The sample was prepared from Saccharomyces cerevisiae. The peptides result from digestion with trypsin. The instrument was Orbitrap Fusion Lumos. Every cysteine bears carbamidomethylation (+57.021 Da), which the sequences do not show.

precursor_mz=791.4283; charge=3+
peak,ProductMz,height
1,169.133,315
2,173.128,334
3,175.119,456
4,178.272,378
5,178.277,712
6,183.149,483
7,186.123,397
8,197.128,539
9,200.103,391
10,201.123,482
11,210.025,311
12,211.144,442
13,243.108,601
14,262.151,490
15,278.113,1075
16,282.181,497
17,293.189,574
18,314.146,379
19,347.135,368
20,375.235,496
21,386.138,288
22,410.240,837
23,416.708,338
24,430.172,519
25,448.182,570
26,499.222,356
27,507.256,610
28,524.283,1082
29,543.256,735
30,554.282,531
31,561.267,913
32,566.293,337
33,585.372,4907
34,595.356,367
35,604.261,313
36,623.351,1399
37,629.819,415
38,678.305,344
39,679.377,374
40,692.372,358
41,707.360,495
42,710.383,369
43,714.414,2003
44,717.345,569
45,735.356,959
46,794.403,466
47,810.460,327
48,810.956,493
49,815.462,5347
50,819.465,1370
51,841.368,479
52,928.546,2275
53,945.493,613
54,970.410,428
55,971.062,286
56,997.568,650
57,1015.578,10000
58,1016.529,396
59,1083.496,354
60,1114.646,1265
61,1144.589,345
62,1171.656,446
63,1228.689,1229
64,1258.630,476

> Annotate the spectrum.
175.12 y1+ +R | 262.15 y2+ +S | 375.24 y3+ +L | 585.37 y5+ +PI | 293.19 y5++ | 714.41 y6+ +E | 815.46 y7+ +T | 928.55 y8+ +L | 1015.58 y9+ +S | 1114.65 y10+ +V | 1228.69 y11+ +N | 819.47 y15++ | 997.57 y9-H2O+ | 810.46 y15-H2O++ | 810.96 y15-NH3++ | 173.13 int. SL-CO | 183.15 int. LP-CO | 200.10 int. AQ | 201.12 int. SL | 211.14 int. LP | 243.11 int. QN | 278.11 int. YN | 282.18 int. PLA | 314.15 int. AQN | 410.24 int. PLAQ | 524.28 int. PLAQN | 623.35 int. PLAQNV

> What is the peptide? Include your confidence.
RYNSTLPLAQNVSLTEPILSR
Assignment confidence: very likely

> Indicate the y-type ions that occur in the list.
y1, y2, y3, y5, y6, y7, y8, y9, y10, y11 and y15.

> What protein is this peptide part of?
DNA replication licensing factor MCM2 (MCM2, P29469), residues 656 to 676.

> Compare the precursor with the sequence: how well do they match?
Error in ppm: -9.6 (calculated m/z 791.4359).